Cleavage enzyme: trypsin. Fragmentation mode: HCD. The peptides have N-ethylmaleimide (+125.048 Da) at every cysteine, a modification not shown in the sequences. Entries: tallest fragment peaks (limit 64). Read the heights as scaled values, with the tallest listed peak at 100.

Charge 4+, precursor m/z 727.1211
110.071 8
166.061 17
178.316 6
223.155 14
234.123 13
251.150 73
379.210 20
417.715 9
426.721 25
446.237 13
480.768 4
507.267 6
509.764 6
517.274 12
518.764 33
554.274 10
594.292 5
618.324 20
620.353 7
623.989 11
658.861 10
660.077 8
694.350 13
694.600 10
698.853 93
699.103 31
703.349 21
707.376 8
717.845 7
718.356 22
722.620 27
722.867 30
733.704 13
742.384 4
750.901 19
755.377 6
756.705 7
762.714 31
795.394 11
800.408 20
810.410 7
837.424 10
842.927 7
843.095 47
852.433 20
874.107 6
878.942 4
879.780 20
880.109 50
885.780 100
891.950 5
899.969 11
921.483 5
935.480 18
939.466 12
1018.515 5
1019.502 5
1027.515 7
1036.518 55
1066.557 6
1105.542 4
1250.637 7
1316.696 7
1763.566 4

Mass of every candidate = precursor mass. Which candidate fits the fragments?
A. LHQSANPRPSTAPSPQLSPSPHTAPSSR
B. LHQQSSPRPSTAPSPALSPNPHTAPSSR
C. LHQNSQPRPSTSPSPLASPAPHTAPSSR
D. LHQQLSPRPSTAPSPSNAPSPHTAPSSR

(D)
b and y ions matched: 18 for A, 16 for B, 13 for C and 30 for D.

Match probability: 99%
Interpreted peaks: 110.071 = H immonium; 223.155 = a2; 251.150 = b2; 379.210 = b3; 417.715 = y8-H2O++; 426.721 = y8++; 446.237 = y4; 480.768 = b8++; 507.267 = b4; 509.764 = y10-H2O++; 517.274 = y5; 518.764 = y10++; 554.274 = y11++; 618.324 = y6; 620.353 = b5; 623.989 = b18+++; 658.861 = b12++; 694.350 = y14-H2O++; 698.853 = y27++++; 699.103 = y27++++ isotope; 703.349 = y14++; 707.376 = b6; 722.620 = precursor-H2O++++; 722.867 = precursor-NH3++++; 733.704 = y22+++; 742.384 = b14-NH3++; 750.901 = b14++; 755.377 = y7; 762.714 = y23+++; 795.394 = y16++; 800.408 = y24+++; 843.095 = y25+++; 852.433 = y8; 885.780 = y26+++; 899.969 = b17++; 935.480 = b18++; 939.466 = y9; 1018.515 = y10-H2O; 1019.502 = y10-NH3; 1027.515 = b20++; 1036.518 = y10; 1316.696 = b12